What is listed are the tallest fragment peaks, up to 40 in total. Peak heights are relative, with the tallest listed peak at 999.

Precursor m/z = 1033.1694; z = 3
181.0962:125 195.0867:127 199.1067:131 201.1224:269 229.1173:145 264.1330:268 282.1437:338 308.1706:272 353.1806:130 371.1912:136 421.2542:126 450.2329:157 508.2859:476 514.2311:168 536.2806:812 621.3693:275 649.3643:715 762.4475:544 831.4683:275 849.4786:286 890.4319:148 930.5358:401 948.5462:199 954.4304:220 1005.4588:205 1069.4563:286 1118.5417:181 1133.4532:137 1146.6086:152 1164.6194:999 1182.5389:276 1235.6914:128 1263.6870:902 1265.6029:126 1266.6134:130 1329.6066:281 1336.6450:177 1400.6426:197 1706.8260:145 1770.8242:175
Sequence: DIIGHILSVTDVPTTAAFLDNM(+15.99)KDM(+15.99)GYK [fairly confident, 90%]
PTMs: oxidation on M22 and oxidation on M25
Molecular formula: C136H217N33O45S2
Theoretical neutral mass: 3096.5148 Da
Mass error: -9.2 ppm
Cleavages seen: 10 of 27
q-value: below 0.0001
Species: Flavobacterium johnsoniae
Measured neutral mass: 3096.486 Da
Residues the ladder does not order: D1-I2, I3-H5, T10-D11, P13-L19, D20-D24, M25-K28
Assigned peaks: {"int PT-H2O": 181.10, "int GH": 195.09, "int PT": 199.11, "a2": 201.12, "b2": 229.12, "int IGH": 308.17, "int PTTA": 371.19, "int IIGH": 421.25, "y4-CH4SO": 450.23, "a5": 508.29, "y4": 514.23, "b5": 536.28, "a6": 621.37, "b6": 649.36, "b7": 762.45, "b8-H2O": 831.47, "b8": 849.48, "b9-H2O": 930.54, "b9": 948.55, "y8-CH4SO": 954.43, "y9-CH4SO": 1069.46, "y9": 1133.45, "b11-H2O": 1146.61, "b11": 1164.62, "y10-CH4SO": 1182.54, "a12": 1235.69, "b12": 1263.69, "y11-CH4SO": 1329.61, "y12-CH4SO": 1400.64, "y16-CH4SO": 1770.82}

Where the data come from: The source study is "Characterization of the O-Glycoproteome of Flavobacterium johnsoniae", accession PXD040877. The sample was obtained from Flavobacterium johnsoniae UW101. Experimental condition: strain: UW101; material: soluble fraction; extract: SDS-PAGE gel bands, trypsin digest. Digestion was done with trypsin. Spectra were acquired on Orbitrap Fusion Lumos.